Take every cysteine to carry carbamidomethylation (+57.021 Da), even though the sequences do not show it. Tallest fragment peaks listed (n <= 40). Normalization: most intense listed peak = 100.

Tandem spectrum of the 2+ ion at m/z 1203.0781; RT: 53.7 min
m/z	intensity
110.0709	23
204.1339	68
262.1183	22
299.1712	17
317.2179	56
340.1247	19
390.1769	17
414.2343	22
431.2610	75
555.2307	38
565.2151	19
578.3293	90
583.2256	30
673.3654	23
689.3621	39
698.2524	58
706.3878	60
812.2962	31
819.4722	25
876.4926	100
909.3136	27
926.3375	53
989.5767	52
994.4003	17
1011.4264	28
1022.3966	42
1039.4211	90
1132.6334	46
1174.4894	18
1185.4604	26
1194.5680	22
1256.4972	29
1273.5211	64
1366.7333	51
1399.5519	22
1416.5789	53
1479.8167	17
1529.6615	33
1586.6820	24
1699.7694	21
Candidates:
1. GWDSHDNNLYAE[Methyl]LGLQFNLGK	fairly high, 90%
Mods: methylation on E12
Chemical formula: C108H157N29O34
Calculated monoisotopic mass: 2404.1448 Da
Intensity explained: 96%
Backbone bonds with an ion: 14 of 20
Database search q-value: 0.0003
Order not fixed by the main ion series: G1-H5, Y10-A11, G20-K21
Peak labels: imm. H = 110.0709; y2 = 204.1339; FN internal = 262.1183; GLQ internal = 299.1712; y3 = 317.2179; DSH internal = 340.1247; QFN internal = 390.1769; y4-NH3 = 414.2343; y4 = 431.2610; a5 = 555.2307; b5-H2O = 565.2151; y5 = 578.3293; b5 = 583.2256; y6-NH3 = 689.3621; b6 = 698.2524; y6 = 706.3878; b7 = 812.2962; y7 = 819.4722; y8 = 876.4926; b8-NH3 = 909.3136; b8 = 926.3375; y9 = 989.5767; a9 = 1011.4264; b9-NH3 = 1022.3966; b9 = 1039.4211; y10 = 1132.6334; b10-NH3 = 1185.4604; p-NH3 2+ = 1194.5680; b11-NH3 = 1256.4972; b11 = 1273.5211; y12 = 1366.7333; b12-NH3 = 1399.5519; b12 = 1416.5789; y13 = 1479.8167; b13 = 1529.6615; b14 = 1586.6820; b15 = 1699.7694

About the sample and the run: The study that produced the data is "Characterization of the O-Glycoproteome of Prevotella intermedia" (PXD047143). This one is from Prevotella intermedia ATCC 25611 = DSM 20706. Digestion protease: trypsin. Spectrometer: Orbitrap Fusion Lumos.